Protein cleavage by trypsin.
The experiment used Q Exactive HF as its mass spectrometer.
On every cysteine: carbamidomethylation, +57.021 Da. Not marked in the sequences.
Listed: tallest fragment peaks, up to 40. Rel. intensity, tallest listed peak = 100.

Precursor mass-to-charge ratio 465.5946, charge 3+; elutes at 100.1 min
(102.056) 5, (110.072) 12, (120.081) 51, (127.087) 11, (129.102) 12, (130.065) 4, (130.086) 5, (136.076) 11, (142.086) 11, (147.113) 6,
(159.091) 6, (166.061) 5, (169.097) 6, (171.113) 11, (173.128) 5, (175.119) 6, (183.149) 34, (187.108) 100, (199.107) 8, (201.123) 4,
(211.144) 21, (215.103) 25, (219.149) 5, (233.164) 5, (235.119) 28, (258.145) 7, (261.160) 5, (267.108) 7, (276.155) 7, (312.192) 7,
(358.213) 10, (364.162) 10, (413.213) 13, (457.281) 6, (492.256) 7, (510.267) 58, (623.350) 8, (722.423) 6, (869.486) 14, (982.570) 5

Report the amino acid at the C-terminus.
K, that is, lysine.

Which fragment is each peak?
147.113 -> y1; 276.155 -> y2; 413.213 -> y3; 510.267 -> y4; 623.350 -> y5; 722.423 -> y6; 869.486 -> y7; 215.103 -> b2; 129.102 -> y1-H2O; 130.086 -> y1-NH3; 258.145 -> y2-H2O; 492.256 -> y4-H2O; 187.108 -> a2; 171.113 -> int TP-CO; 173.128 -> int VT-CO; 183.149 -> int PL-CO; 199.107 -> int TP; 201.123 -> int VT; 211.144 -> int PL; 233.164 -> int LF-CO; 235.119 -> int PH; 261.160 -> int LF; 267.108 -> int HE; 312.192 -> int TPL; 358.213 -> int PLF; 364.162 -> int PHE; 457.281 -> int PLFV; 102.056 -> E immonium; 110.072 -> H immonium; 120.081 -> F immonium

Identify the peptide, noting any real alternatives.
DVTPLFVIPHEK
Assignment confidence: confident, 99%

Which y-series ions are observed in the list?
y1, y2, y3, y4, y5, y6 and y7.

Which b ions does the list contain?
b2.

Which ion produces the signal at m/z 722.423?
m/z 722.423 is assigned as y6, that is, the last 6 residues (VIPHEK), charge 1+.

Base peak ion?
That's a2 at m/z 187.108, in other words the first 2 residues (DV), charge 1+, minus CO.